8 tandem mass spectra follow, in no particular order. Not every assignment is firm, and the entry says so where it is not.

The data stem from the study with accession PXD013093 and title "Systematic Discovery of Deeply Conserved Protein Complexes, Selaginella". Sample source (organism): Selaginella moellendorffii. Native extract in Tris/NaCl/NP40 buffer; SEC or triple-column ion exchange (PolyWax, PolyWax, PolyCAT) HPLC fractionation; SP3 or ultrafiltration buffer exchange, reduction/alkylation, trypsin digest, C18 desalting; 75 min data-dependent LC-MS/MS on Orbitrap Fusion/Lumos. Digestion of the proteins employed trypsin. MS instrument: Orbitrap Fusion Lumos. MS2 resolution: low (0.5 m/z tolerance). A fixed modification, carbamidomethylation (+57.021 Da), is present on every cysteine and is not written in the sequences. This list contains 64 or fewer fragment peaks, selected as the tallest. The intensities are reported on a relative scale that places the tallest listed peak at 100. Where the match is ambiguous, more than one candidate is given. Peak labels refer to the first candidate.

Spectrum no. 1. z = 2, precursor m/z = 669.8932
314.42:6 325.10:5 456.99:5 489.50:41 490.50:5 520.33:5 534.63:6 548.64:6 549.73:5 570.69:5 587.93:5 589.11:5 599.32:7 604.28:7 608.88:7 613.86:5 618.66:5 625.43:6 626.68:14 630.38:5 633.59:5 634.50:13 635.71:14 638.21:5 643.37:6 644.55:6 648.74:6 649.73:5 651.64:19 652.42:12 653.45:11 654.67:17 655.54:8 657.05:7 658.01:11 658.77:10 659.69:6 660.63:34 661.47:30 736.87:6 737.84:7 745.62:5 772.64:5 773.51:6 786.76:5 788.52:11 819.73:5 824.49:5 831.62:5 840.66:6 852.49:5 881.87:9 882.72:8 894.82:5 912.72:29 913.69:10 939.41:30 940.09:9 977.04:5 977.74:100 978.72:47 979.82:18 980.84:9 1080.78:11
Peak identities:
- y8, 912.72
- b3 +LEA, 314.42
- b6-H2O, 643.37
- parent-H2O(2+), 660.63
- y8 13C, 913.69
First choice: LEALPHGVYVLK (0.85)
Modified residues: none
Explained intensity: 12%
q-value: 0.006
Stretches of unproven order: L1-A3, P5-K12

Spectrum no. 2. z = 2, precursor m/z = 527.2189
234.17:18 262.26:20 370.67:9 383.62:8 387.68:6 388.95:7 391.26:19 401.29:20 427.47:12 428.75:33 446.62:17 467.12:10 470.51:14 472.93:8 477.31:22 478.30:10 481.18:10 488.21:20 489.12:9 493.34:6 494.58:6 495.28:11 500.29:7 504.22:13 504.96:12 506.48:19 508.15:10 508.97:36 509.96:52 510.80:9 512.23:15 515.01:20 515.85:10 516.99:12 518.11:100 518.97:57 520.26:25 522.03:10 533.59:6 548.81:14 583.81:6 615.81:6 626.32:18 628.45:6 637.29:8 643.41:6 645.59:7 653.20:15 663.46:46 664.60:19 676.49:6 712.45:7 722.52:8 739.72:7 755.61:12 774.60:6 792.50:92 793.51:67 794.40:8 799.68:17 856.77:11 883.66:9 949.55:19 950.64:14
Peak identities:
- y3 +PER, 401.29
- y5 +DM(ox), 663.46
- y6 +E, 792.50
- y7(2+) +F, 470.51
- b2 +NF, 262.26
- b3 +E, 391.26
- b4 +D, 506.48
- b5 +M(ox), 653.20
- y6-H2O, 774.60
- b4-H2O, 488.21
- a2, 234.17
- parent-H2O(2+), 518.11
- y5 13C, 664.60
First choice: NFEDM(ox)PER (0.95)
Modified residues: oxidation on M5
Explained intensity: 36%
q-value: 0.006
Stretches of unproven order: P6-R8

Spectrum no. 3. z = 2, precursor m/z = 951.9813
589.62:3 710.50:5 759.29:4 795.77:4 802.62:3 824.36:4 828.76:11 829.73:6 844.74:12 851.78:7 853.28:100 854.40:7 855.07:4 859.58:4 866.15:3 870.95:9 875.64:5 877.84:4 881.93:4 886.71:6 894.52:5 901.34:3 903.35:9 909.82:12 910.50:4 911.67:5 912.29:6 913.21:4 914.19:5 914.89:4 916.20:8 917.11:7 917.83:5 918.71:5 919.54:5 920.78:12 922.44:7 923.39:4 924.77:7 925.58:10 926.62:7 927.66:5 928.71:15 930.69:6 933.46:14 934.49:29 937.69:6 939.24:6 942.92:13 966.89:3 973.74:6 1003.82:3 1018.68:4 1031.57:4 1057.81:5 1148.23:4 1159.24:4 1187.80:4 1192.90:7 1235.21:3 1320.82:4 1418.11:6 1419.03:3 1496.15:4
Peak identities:
- y11, 934.49
- y20(2+), 853.28
- parent-H2O(2+), 942.92
First choice: VVPLSSGAGNSSNGSSGGGALK (0.60)

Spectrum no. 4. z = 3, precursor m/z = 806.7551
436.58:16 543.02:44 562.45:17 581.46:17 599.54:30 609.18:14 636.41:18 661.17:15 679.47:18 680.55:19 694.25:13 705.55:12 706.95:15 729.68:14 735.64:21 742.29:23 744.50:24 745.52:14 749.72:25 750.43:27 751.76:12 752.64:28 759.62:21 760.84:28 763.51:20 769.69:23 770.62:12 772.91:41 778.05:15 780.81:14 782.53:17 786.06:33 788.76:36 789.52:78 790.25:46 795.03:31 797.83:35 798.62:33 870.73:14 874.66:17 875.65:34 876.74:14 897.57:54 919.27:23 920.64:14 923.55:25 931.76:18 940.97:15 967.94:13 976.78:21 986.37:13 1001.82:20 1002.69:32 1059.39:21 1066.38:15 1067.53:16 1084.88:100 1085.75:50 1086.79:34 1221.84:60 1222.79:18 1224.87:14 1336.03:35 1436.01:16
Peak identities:
- y8, 874.66
- y10 +PI, 1084.88
- y10(2+), 543.02
- y11(2+) +L, 599.54
- y17(2+), 870.73
- y19(2+) +YV, 1001.82
- b6, 679.47
- b7 +A, 750.43
- b12, 1221.84
- b15(2+) +LPI, 772.91
- y7-H2O, 759.62
- y10 13C, 1085.75
- b12 13C, 1222.79
First choice: DGMLYVASEVGVLPIPDSDIISK (0.90)
Modified residues: none
Explained intensity: 28%
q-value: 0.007
Stretches of unproven order: D1-L4, Y5-V6, S8-V12, P14-I15, P16-K23

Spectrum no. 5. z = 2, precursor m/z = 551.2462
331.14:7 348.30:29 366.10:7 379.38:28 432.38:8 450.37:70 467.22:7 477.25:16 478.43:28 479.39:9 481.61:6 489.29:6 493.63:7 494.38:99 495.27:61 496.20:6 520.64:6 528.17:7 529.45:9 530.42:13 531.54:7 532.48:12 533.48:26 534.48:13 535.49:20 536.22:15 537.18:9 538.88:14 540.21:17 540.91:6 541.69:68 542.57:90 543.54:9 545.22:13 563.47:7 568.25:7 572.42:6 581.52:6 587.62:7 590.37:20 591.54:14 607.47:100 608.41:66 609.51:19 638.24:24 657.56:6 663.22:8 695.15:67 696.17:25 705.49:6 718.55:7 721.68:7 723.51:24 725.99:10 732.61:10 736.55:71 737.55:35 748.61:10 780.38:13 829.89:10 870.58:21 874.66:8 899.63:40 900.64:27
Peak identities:
- y3 +FGR, 379.38
- y4 +D, 494.38
- y5 +L, 607.47
- y6 +E, 736.55
- y7 +Y, 899.63
- y7(2+), 450.37
- b6, 723.51
- b7 +F, 870.58
- y6-H2O, 718.55
- b3-H2O, 348.30
- b5-H2O, 590.37
- b6-H2O, 705.49
- parent-H2O(2+), 542.57
- y6 13C, 737.55
- y7 13C, 900.64
First choice: DSYELDFGR (0.99)
Modified residues: none
Explained intensity: 47%
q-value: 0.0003
Stretches of unproven order: D1-S2, G8-R9

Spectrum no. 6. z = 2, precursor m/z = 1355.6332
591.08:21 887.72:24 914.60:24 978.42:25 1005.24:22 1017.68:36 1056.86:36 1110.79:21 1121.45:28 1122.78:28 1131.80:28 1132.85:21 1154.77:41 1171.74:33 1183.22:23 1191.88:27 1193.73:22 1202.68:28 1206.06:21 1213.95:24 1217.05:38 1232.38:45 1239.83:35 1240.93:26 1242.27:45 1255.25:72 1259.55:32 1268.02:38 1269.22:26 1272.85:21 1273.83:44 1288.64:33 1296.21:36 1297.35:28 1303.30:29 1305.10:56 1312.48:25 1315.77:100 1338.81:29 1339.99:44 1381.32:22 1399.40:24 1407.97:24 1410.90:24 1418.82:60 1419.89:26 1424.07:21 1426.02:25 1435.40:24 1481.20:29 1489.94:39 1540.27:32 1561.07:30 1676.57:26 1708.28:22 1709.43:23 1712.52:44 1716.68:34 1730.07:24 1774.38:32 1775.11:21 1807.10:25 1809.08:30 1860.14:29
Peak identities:
- y8, 1017.68
- y9 +N, 1131.80
- y12 +MGV, 1418.82
- y13 +A, 1489.94
- y14 +A, 1561.07
- y16 +VF, 1807.10
- b13, 1424.07
- b8-NH3, 887.72
- a10, 1122.78
- a11, 1193.73
- y12 13C, 1419.89
First choice: DVEDNFAIVFAAMGVNM(ox)ETAQFFK (0.90)
Modified residues: oxidation on M17
Explained intensity: 17%
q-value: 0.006
Stretches of unproven order: D1-I8, V9-F10, G14-V15, M17-K24

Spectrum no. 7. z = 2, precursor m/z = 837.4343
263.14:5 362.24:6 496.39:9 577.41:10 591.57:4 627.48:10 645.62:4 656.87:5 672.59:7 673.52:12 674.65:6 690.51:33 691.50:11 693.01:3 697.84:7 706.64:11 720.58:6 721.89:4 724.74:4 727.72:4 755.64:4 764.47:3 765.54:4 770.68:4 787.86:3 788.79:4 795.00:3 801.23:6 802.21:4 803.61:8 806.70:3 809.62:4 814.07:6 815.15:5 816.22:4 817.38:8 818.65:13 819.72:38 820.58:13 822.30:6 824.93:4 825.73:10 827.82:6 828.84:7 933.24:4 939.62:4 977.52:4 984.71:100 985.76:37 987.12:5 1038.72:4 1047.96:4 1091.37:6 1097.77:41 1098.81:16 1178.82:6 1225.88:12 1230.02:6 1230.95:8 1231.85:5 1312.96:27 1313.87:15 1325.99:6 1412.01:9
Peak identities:
- y4, 496.39
- y5 +M, 627.48
- y8 +FPL, 984.71
- y9 +I, 1097.77
- y10 +Q, 1225.88
- y11 +S, 1312.96
- y12 +V, 1412.01
- y12(2+), 706.64
- b2 +VY, 263.14
- b3 +V, 362.24
- b5 +SQ, 577.41
- b6 +I, 690.51
- b9 +FPL, 1047.96
- b10 +M, 1178.82
- b11 +F, 1325.99
- b6-H2O, 672.59
- b6-NH3, 673.52
- b7-H2O, 819.72
- a7, 809.62
- b6-NH3 13C, 674.65
- b6 13C, 691.50
- b7-H2O 13C, 820.58
- y8 13C, 985.76
- y9 13C, 1098.81
- y11 13C, 1313.87
First choice: VYVSQIFPLMFSDK (0.99)
Modified residues: none
Explained intensity: 69%
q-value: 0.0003
Stretches of unproven order: V1-Y2, F7-L9, S12-K14

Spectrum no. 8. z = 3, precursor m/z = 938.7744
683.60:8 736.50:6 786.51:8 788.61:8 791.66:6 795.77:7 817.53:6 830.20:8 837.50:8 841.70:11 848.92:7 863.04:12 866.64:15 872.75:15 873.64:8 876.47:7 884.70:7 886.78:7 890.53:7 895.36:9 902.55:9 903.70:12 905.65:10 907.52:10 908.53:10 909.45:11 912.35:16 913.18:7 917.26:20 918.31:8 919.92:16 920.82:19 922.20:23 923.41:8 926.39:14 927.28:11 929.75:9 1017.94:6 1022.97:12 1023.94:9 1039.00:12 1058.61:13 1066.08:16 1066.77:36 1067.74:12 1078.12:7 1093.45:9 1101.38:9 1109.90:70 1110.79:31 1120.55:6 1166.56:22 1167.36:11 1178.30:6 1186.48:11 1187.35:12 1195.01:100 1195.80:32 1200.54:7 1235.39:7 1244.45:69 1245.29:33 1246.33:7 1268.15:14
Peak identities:
- y15(2+), 837.50
- y16(2+) +A, 872.75
- y19(2+) +NSV, 1022.97
- y20(2+) +S, 1066.77
- y21(2+) +S, 1109.90
- y22(2+) +I, 1166.56
- y23(2+) +G, 1195.01
- y24(2+) +V, 1244.45
- b8, 683.60
First choice: GVAVVGISSNSVATHPEDGPEMM(ox)AEDAK (0.50); GVAVVGISSNSVATHPEDGPEM(ox)MAEDAK (0.40)
Protein match: glutaredoxin-dependent peroxiredoxin (SELMODRAFT_86039, D8R5M4)
Location: 53-80